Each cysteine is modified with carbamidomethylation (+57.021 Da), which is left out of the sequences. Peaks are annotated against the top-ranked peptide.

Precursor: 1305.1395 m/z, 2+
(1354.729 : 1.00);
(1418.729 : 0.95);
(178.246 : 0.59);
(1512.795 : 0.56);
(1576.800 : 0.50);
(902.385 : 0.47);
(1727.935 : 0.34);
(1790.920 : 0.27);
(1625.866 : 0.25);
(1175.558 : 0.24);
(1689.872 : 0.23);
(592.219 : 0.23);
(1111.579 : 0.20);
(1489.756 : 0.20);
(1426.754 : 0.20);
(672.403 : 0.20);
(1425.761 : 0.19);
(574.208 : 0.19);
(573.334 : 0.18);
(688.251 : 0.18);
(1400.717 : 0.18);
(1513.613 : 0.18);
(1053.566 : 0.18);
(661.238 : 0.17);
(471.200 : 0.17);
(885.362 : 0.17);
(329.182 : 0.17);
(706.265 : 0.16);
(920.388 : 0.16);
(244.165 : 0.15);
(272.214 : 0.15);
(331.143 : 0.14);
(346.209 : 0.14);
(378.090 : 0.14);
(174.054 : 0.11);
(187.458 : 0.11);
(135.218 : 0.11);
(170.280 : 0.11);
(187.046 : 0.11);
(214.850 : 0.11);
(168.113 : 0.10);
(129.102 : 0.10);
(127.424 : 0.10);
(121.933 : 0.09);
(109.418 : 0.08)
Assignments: 244.165: y(2); 573.334: y(5); 672.403: y(6); 1418.729: y(13); 1489.756: y(14); 1576.800: y(15); 1689.872: y(16); 1790.920: y(17); 329.182: b(3); 706.265: b(6); 920.388: b(8); 129.102: y(1)-H2O; 1354.729: y(13)-CH4SO; 1400.717: y(13)-H2O; 1425.761: y(14)-CH4SO; 1512.795: y(15)-CH4SO; 471.200: b(4)-H2O; 688.251: b(6)-H2O; 902.385: b(8)-H2O; 331.143: int. CGL; 378.090: int. CCG; 1426.754: y(14)-CH4SO M+1
What it could be:
1) INTCCGLTISAPSTNTM[Oxidation]VVNSKPK	highly likely
Molecular formula: C107H185N31O38S3; Theoretical neutral mass: 2608.2659 Da; Error: -0.6 ppm; Backbone bonds with an ion: 10 of 23; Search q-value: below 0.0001

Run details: The sample material stems from Prevotella intermedia ATCC 25611 = DSM 20706. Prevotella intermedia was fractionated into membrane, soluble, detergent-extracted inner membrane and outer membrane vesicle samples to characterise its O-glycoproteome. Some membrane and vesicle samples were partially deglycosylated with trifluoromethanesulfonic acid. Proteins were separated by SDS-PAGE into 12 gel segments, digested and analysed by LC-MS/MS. Conditions of this sample: strain: ATCC 25611. Peptides were generated by digestion with trypsin. Data acquired on Orbitrap Fusion Lumos.